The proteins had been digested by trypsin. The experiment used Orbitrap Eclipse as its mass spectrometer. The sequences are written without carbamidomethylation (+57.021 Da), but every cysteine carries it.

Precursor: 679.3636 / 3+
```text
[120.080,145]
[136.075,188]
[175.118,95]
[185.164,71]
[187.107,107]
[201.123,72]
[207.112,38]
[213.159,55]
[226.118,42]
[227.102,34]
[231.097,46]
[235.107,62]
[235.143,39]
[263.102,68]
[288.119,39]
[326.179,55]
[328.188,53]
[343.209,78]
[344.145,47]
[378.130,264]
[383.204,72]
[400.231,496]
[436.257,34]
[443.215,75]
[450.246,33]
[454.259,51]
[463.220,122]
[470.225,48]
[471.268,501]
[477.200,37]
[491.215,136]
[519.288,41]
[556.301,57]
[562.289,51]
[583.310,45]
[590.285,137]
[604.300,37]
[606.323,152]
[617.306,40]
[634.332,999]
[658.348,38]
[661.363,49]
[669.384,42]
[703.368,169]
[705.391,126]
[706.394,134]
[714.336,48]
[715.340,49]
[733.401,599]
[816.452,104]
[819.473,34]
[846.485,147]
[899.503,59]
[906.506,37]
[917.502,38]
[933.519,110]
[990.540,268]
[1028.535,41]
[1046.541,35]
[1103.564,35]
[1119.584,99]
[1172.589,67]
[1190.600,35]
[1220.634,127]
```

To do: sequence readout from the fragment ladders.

From precursor m/z 679.3636 and charge 3+, the neutral mass comes to 2035.069 Da.

y ions: C-terminus first, starting mass water plus a proton (19.018):
y1 175.118: +156.100 = R
y3 343.209: +168.091 = possibly A + P (order not shown)
y4 400.231: +57.022 = G
y5 471.268: +71.037 = A
y6 634.332: +163.064 = Y
y7 733.401: +99.069 = V
y8 846.485: +113.084 = L/I
y9 933.519: +87.034 = S
y10 990.540: +57.021 = G
y11 1119.584: +129.044 = E
y12 1220.634: +101.050 = T
Final y -> MH+: 815.44 = an unassigned stretch

b ladder (N-terminus first), start = proton (1.007):
b2 263.102: +262.095 = possibly D + F, or M + M (order not shown)
b3 378.130: +115.028 = D
b4 491.215: +113.085 = L/I
b5 590.285: +99.070 = V
b6 703.368: +113.083 = L/I
b7 816.452: +113.084 = L/I
b8 917.502: +101.050 = T
b9 1046.541: +129.039 = E
b10 1103.564: +57.023 = G
b11 1190.600: +87.036 = S

The steps fix {262.095}DLVLLTEGSLVYAG{168.091}R, where a mass stands for residues that they leave open. L stands for leucine or isoleucine, which have the same mass.

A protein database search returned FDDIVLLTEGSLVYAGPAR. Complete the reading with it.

Gap 262.095 -> FD (262.095)
Gap 168.091 -> PA (168.090)
The whole peptide comes to 2035.063 Da, against 2035.069 measured.

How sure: 99%
Fragment matches: 120.080 = imm(F), 136.075 = imm(Y), 175.118 = y1, 185.164 = int IV-28, 201.123 = int SL, 213.159 = int IV, 226.118 = int AGP, 231.097 = int TE, 235.107 = a2, 263.102 = b2, 288.119 = int TEG, 326.179 = y3-17, 328.188 = int DIV, 343.209 = y3, 344.145 = int DDI, 378.130 = b3, 383.204 = y4-17, 400.231 = y4, 443.215 = int DDIV, 463.220 = a4, 471.268 = y5, 491.215 = b4, 562.289 = a5, 590.285 = b5, 617.306 = y6-17, 634.332 = y6, 703.368 = b6, 733.401 = y7, 816.452 = b7, 846.485 = y8, 917.502 = b8, 933.519 = y9, 990.540 = y10, 1028.535 = b9-18, 1046.541 = b9, 1103.564 = b10, 1119.584 = y11, 1172.589 = b11-18, 1190.600 = b11, 1220.634 = y12